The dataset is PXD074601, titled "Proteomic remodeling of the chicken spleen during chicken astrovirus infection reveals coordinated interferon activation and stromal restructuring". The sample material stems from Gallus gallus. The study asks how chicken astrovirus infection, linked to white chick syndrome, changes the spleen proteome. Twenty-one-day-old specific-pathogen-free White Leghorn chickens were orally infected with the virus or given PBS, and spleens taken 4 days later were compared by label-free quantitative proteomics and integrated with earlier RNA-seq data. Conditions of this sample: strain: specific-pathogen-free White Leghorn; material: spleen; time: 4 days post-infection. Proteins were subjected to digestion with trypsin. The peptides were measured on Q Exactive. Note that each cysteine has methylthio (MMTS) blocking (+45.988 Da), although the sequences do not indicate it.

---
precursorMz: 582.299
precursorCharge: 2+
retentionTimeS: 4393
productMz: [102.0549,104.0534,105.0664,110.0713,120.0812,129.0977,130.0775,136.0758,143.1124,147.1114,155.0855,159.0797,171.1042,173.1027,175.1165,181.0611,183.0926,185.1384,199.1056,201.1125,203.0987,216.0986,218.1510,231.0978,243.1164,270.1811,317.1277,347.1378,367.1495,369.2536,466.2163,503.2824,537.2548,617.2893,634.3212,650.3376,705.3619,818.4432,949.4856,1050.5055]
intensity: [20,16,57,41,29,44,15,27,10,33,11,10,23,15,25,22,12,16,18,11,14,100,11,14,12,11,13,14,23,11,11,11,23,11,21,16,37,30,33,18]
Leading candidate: IGTNQIAVCAK (0.99)
Elemental formula: C48H86N14O15S2; Calculated monoisotopic mass: 1162.5839 Da; Bond coverage: 7 of 10; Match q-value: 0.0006; Species: Gallus gallus; Order not fixed by the main ion series: G2-Q5
Fragment matches: y1 147.1114, y2 218.1510, y3 367.1495, y4 466.2163, y5 537.2548, y6 650.3376, y10 1050.5055
Looks chimeric with: SQMLAMNIEK [z=2] - b2 216.0986, b3 347.1378, y4 503.2824, y5 634.3212, y6 705.3619, y7 818.4432, y8 949.4856